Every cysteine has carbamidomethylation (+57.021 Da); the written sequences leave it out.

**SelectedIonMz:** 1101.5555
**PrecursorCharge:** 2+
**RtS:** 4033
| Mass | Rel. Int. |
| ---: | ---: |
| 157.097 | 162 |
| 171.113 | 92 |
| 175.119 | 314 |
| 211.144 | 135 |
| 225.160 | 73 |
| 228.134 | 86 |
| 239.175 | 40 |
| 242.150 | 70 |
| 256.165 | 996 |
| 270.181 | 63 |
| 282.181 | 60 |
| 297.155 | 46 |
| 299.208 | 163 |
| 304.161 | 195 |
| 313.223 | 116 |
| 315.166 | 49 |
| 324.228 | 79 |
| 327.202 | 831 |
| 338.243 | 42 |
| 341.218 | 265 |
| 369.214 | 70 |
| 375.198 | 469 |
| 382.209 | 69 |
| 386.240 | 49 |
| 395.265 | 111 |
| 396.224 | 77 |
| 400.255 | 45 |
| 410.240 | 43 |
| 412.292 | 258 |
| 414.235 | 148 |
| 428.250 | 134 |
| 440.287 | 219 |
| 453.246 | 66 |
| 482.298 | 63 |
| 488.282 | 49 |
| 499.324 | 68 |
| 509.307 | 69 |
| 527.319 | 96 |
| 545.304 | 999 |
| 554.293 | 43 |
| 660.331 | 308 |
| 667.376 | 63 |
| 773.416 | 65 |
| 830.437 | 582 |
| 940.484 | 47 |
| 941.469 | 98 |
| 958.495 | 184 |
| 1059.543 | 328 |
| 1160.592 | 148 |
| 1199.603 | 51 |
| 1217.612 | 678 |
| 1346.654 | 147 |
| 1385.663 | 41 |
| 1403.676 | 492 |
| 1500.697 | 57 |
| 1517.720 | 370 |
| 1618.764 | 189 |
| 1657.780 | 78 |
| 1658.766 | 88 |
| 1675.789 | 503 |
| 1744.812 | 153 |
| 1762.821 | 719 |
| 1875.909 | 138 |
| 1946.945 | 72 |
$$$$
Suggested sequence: GVVSALGTNGEGTTQGLDGLAER
Est. probability: 45%
Lower-ranked matches: GVVSLAGTNGEGTTQGLDGLAER 30%; another sequence or form 25%
Two adjacent residues could be the other way round.
Neutral mass: 2201.096 Da
Annotation for the first candidate:
* 545.304 = y5
* 256.165 = b3
* 1217.612 = y12
* 830.437 = y8
* 1675.789 = y17
* 1403.676 = y14
* 375.198 = y3
* 1517.720 = y15
* 1059.543 = y10
* 175.119 = y1
* 660.331 = y6
* 304.161 = y2
* 1618.764 = y16
* 958.495 = y9
* 157.097 = b2
* 414.235 = b5
* 1160.592 = y11
* 1346.654 = y13
* 941.469 = y9-NH3
* 527.319 = b6
* 171.113 = LG internal
* 1658.766 = y17-NH3
* 396.224 = b5-H2O
* 1946.945 = y20
* 242.150 = ALG internal
* 509.307 = b6-H2O
* 499.324 = a6
* 773.416 = y7
* 667.376 = b8-H2O
* 1500.697 = y15-NH3
* 1199.603 = y12-H2O
* 386.240 = a5
* 488.282 = y4
* 940.484 = y9-H2O
* 1385.663 = y14-H2O

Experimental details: Cleavage enzyme: trypsin. Instrument = Q Exactive.